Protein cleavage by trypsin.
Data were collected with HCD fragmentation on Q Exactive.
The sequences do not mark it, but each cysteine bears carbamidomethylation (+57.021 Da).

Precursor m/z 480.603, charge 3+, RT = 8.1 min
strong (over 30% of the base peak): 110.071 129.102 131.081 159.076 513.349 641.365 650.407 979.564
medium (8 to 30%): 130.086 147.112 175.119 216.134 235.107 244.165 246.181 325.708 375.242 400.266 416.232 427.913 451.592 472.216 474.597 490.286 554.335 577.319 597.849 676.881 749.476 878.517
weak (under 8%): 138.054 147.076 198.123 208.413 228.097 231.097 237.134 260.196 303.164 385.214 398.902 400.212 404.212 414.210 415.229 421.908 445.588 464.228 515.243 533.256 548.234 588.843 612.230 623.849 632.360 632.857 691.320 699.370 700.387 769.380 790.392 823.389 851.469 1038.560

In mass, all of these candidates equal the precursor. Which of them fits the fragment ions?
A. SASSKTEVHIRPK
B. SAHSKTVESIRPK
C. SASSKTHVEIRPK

The answer is A.

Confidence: 0.99
Annotated peaks:
mz,ion
110.071,H immonium
129.102,y1-H2O
130.086,y1-NH3
131.081,a2
147.112,y1
159.076,b2
198.123,int SK-H2O
216.134,int SK
228.097,b3-H2O
231.097,int TE
237.134,int VH
244.165,y2
303.164,int SSK
325.708,y5²⁺
375.242,y6²⁺
398.902,y10³⁺
400.266,y3
404.212,int SSKT
427.913,y11³⁺
451.592,y12³⁺
464.228,b9²⁺
474.597,precursor-H2O³⁺
490.286,y8²⁺
513.349,y4
554.335,y9²⁺
588.843,y10-H2O²⁺
597.849,y10²⁺
632.360,y11-H2O²⁺
632.857,y11-NH3²⁺
641.365,y11²⁺
650.407,y5
676.881,y12²⁺
691.320,b7
749.476,y6
790.392,b8
878.517,y7
979.564,y8